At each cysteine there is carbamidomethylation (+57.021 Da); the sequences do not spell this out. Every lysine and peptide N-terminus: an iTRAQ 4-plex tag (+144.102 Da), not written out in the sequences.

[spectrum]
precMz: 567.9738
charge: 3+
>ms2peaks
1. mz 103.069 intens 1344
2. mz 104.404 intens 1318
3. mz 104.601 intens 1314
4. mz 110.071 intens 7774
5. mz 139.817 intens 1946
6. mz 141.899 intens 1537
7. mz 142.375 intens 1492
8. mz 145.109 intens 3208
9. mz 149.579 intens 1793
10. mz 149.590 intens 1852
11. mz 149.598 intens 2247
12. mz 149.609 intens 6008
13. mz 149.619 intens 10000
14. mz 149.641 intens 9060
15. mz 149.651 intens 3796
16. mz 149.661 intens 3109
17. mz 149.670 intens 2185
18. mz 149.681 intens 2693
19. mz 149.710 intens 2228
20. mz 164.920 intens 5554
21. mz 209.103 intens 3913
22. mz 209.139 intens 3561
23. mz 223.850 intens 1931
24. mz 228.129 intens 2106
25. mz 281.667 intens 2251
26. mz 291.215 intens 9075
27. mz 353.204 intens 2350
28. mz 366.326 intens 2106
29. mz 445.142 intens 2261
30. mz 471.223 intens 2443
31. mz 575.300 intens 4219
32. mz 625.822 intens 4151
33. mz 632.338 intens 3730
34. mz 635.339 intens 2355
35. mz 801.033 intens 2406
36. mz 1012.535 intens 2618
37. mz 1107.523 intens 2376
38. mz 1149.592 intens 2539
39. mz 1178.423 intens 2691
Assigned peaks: 291.215 -> y1 +K, 632.338 -> y4 +PED, 1012.535 -> y7 +HSR, 1149.592 -> y8 +H, 575.300 -> y8(2+), 625.822 -> y9(2+) +T, 353.204 -> b2 +AH, 110.071 -> imm H, 145.109 -> whole tag
Top candidate: AHVTHHSRPEDK, 98%
Mods: only the fixed ones; Theoretical neutral mass: 1700.8950 Da; Precursor mass error: +2.7 ppm; Matched intensity: 31%; Bond coverage: 6 of 11; Order not shown by the fragments: A1-H2, H6-R8, P9-D11

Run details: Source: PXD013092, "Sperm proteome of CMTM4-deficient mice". The sample was taken from Mus musculus. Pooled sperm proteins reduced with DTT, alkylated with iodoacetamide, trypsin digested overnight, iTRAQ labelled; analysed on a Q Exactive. Recorded for this sample: material: sperm; itraq mix: Cmtm4 knockout and wild type. Enzyme: trypsin. The mass spectrometer was Q Exactive.